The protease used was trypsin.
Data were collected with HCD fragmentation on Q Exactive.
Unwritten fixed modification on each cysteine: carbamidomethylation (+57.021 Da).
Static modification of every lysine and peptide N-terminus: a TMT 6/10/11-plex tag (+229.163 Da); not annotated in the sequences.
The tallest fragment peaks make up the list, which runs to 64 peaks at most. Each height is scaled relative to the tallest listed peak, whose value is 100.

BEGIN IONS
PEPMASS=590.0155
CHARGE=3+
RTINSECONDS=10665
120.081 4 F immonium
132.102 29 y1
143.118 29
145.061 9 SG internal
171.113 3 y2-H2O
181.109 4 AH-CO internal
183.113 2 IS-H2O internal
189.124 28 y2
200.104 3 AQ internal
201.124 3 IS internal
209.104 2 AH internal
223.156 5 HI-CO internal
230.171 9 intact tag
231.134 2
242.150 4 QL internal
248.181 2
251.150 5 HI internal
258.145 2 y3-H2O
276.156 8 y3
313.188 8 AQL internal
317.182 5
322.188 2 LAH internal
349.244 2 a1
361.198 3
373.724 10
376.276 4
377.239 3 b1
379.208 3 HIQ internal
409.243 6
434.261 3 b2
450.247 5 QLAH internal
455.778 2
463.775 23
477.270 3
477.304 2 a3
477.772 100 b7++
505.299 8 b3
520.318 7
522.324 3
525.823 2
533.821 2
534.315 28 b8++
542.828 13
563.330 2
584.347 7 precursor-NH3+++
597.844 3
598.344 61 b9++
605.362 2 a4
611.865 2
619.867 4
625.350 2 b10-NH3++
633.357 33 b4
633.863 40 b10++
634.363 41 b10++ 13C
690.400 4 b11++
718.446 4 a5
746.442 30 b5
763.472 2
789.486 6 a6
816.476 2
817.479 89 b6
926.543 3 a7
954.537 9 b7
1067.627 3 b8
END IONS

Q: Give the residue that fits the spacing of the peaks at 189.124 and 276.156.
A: A residue mass of 87.032, that of serine (S), matches the observed gap of 87.032.

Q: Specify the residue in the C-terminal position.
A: Leucine or isoleucine (L/I)

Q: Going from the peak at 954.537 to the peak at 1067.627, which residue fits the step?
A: The interval measures 113.090 and matches leucine or isoleucine (L/I), residue mass 113.084.

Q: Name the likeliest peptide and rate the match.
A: FGAQLAHIQALISGI
Posterior probability: 99%
Alternatives: none in contention

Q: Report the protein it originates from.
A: Keratin, type I cytoskeletal 19 (KRT19, P08727), residues 331 to 345.

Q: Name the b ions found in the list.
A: b1, b2, b3, b4, b5, b6, b7, b8, b9, b10 and b11.